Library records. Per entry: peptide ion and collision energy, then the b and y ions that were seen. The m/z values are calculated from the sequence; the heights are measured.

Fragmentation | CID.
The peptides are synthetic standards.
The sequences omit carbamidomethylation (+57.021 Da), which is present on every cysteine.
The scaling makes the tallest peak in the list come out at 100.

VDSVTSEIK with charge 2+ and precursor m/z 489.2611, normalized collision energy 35
147.11 5 y1
215.10 41 b2
260.20 13 y2
302.13 9 b3
382.21 4 y7^2
389.24 6 y3
401.20 10 b4
439.73 9 y8^2
476.27 31 y4
502.25 3 b5
577.32 75 y5
589.28 1 b6
676.39 14 y6
718.33 7 b7
763.42 100 y7
831.41 9 b8
878.45 14 y8

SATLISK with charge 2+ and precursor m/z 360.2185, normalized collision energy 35
147.11 2 y1
159.08 38 b2
234.14 7 y2
260.12 6 b3
281.18 4 y5^2
347.23 9 y3
373.21 3 b4
460.31 13 y4
486.29 3 b5
561.36 100 y5
573.32 1 b6
632.40 2 y6

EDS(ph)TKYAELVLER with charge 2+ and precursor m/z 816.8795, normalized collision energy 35
245.08 1 b2
304.16 12 y2
379.72 4 y6^2
402.64 2 b6^2
412.08 2 b3
415.24 2 y7^2
417.25 55 y3
438.16 1 b7^2
496.77 3 y8^2
502.68 2 b8^2
513.12 2 b4
516.31 27 y4
559.23 5 b9^2
560.82 20 y9^2
608.76 1 b10^2
611.35 66 y10^2
629.40 72 y5
641.22 5 b5
665.30 1 b11^2
694.84 56 y11^2
729.82 3 b12^2
752.36 16 y12^2
804.28 2 b6
829.48 48 y7
875.32 2 b7
992.54 100 y8
1004.36 4 b8
1117.44 1 b9
1120.64 11 y9
1216.51 6 b10
1221.68 8 y10
1329.60 1 b11
1458.64 3 b12

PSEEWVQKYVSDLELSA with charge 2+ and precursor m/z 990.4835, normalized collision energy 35
419.21 2 y4
443.18 8 b4
532.30 4 y5
574.27 2 b9^2
623.81 2 b10^2
626.82 1 y11^2
629.26 8 b5
647.32 2 y6
667.32 1 b11^2
724.84 4 b12^2
728.33 19 b6
734.36 13 y7
781.38 7 b13^2
833.43 8 y8
845.90 65 b14^2
856.38 18 b7
898.44 5 y15^2
902.44 66 b15^2
941.96 3 y16^2
945.96 100 b16^2
1124.58 8 y10
1147.54 13 b9
1246.61 41 b10
1252.64 4 y11
1333.64 8 b11
1351.71 9 y12
1448.67 8 b12
1537.79 2 y13
1561.75 7 b13
1666.83 2 y14
1690.80 2 b14

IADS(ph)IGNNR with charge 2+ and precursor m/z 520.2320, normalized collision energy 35
175.12 3 y1
185.13 14 b2
289.16 5 y2
300.16 12 b3
370.66 3 y6^2
403.20 8 y3
428.17 7 y7^2
460.23 100 y4
463.69 18 y8^2
467.15 4 b4
573.31 13 y5
580.24 2 b5
740.31 10 y6
751.30 1 b7
855.34 31 y7
865.35 1 b8
926.37 9 y8

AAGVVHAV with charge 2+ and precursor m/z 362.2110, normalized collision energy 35
143.08 30 b2
189.12 1 y2
200.10 3 b3
291.17 4 y6^2
299.17 39 b4
326.18 6 y3
398.24 3 b5
425.25 66 y4
524.32 4 y5
535.30 1 b6
581.34 100 y6
606.34 2 b7
652.38 3 y7

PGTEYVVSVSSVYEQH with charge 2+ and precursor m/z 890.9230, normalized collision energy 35
284.14 2 y2
385.17 14 b4
413.18 5 y3
474.72 1 y8^2
548.24 18 b5
567.77 2 y10^2
576.24 32 y4
647.30 33 b6
675.31 11 y5
746.37 59 b7
762.34 36 y6
763.36 8 y13^2
833.40 26 b8
842.40 6 y15^2
849.37 92 y7
932.47 7 b9
948.44 27 y8
1019.50 8 b10
1035.47 100 y9
1106.54 2 b11
1134.54 74 y10
1205.60 4 b12
1233.61 27 y11
1368.67 4 b13
1396.67 17 y12
1497.71 4 b14
1525.72 3 y13
1625.77 13 b15
1626.76 9 y14

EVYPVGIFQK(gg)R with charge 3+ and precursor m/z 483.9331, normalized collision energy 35
346.70 15 y4^2
403.24 1 y5^2
431.75 14 y6^2
529.81 100 y8^2
611.34 14 y9^2

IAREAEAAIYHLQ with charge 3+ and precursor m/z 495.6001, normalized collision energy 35
147.08 3 y1
185.13 3 b2
199.11 2 y3^2
260.16 2 y2
271.16 1 b5^2
335.68 11 b6^2
337.19 19 y5^2
341.23 6 b3
371.20 23 b7^2
372.71 14 y6^2
397.22 16 y3
406.72 87 b8^2
408.22 15 y7^2
463.26 100 b9^2
470.27 5 b4
472.75 6 y8^2
508.26 1 y9^2
541.31 7 b5
544.79 13 b10^2
560.28 65 y4
572.79 2 y10^2
613.32 24 b11^2
650.84 10 y11^2
669.86 43 b12^2
670.35 50 b6
673.37 39 y5
686.35 4 y12^2
741.39 19 b7
744.40 13 y6
812.43 35 b8
815.44 5 y7
925.51 1 b9

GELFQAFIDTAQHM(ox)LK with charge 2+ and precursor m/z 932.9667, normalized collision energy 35
300.16 9 b3
407.23 12 y3
447.22 9 b4
480.23 9 y8^2
544.29 21 y4
575.28 9 b5
645.83 6 y11^2
646.32 21 b6
672.35 18 y5
709.86 9 y12^2
743.39 21 y6
783.39 42 y13^2
793.39 27 b7
803.37 6 b14^2
839.93 33 y14^2
844.43 70 y7
859.91 9 b15^2
904.46 12 y15^2
906.47 36 b8
959.46 100 y8
1021.50 18 b9
1072.55 85 y9
1122.55 9 b10
1193.58 9 b11
1219.61 97 y10
1290.65 73 y11
1321.64 9 b12
1418.71 15 y12
1458.70 15 b13
1565.78 3 y13
1605.74 6 b14
1718.82 6 b15

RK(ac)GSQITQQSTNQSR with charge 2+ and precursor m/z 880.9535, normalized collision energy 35
262.15 2 y2
327.21 11 b2
384.24 14 b3
390.21 12 y3
407.23 6 b7^2
410.70 4 y7^2
471.27 15 b4
474.73 4 y8^2
504.25 26 y4
525.25 11 y9^2
535.29 5 b9^2
578.81 8 b10^2
599.33 31 b5
605.30 11 y5
629.33 7 b11^2
686.35 3 b12^2
692.33 61 y6
712.41 56 b6
717.85 9 y13^2
750.38 14 b13^2
793.90 3 b14^2
802.90 33 y14^2
813.46 62 b7
820.39 30 y7
941.52 100 b8
948.45 14 y8
1049.50 54 y9
1069.57 93 b9
1156.61 43 b10
1162.58 27 y10
1257.65 31 b11
1290.64 9 y11
1371.70 30 b12
1377.67 7 y12
1434.69 58 y13
1499.76 15 b13
1586.79 37 b14
1604.80 69 y14

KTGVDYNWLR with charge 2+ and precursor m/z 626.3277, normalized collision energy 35
230.15 6 b2
288.20 4 y2
386.24 4 b4
474.28 8 y3
483.25 7 y7^2
501.27 26 b5
562.28 8 y9^2
588.33 12 y4
664.33 3 b6
751.39 74 y5
778.37 3 b7
866.42 53 y6
964.45 3 b8
965.48 10 y7
1022.51 72 y8
1077.54 10 b9
1123.55 100 y9

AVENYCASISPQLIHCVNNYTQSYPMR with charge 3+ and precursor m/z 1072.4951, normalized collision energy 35
403.21 5 y3
566.28 2 y4
577.26 5 b5
653.31 4 y5
737.29 2 b6
781.37 3 y6
808.33 2 b7
835.36 8 y13^2
842.41 2 b15^2
882.41 5 y7
891.91 4 y14^2
895.36 3 b8
948.45 5 y15^2
971.96 1 b17^2
1008.45 10 b9
1012.48 1 y16^2
1028.98 5 b18^2
1045.48 4 y8
1061.00 31 y17^2
1095.48 3 b10
1104.52 100 y18^2
1159.52 2 y9
1161.06 31 y19^2
1167.54 2 b20^2
1204.58 45 y20^2
1218.06 1 b21^2
1240.10 33 y21^2
1273.56 5 y10
1282.09 2 b22^2
1320.59 47 b12
1401.64 16 y23^2
1407.14 6 b24^2
1458.66 12 y24^2
1523.19 2 y25^2
1532.66 2 y12
1546.76 1 b14
1669.72 2 y13